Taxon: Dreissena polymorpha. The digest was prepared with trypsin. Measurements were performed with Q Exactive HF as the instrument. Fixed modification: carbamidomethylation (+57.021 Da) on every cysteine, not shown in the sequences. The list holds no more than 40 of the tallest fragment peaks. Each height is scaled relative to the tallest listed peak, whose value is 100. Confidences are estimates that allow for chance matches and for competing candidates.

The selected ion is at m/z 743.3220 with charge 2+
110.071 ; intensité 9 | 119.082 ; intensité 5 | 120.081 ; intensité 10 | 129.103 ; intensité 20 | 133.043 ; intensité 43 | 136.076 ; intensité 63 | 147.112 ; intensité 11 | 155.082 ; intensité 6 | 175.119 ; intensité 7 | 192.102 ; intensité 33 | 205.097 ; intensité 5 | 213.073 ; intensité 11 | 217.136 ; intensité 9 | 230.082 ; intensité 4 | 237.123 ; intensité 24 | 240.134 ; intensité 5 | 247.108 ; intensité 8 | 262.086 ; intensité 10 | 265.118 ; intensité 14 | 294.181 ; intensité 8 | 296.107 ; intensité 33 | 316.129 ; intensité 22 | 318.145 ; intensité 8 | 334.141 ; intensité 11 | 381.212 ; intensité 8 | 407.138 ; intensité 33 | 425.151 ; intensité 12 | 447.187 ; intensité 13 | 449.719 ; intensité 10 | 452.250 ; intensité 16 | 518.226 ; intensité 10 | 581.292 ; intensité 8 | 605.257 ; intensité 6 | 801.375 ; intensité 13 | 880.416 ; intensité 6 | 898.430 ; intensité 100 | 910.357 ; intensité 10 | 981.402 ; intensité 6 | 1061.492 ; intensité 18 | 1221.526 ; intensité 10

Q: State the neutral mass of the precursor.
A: Neutral mass: 1484.629 Da; formula: (m/z − 1.00728) × 2.

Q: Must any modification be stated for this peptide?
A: No modification to report.

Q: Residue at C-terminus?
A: K (lysine).

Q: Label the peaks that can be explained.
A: 120.08 [Imm-F], 129.10 [y1-H2O], 133.04 [Imm-C(cam)], 136.08 [Imm-Y], 147.11 [y1], 155.08 [int PG], 237.12 [a2], 247.11 [b2-H2O], 262.09 [int TC], 265.12 [b2], 294.18 [y2], 318.15 [int YPG], 381.21 [y3], 407.14 [b3-H2O], 425.15 [b3], 447.19 [int PGYE], 449.72 [y8 2+], 452.25 [y4], 518.23 [int PGYEA], 581.29 [y5], 605.26 [int PGYEAS], 801.38 [y7], 880.42 [y8-H2O], 898.43 [y8], 1061.49 [y9], 1221.53 [y10]

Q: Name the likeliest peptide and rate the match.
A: YTCYPGYEASFK
Est. probability: 99%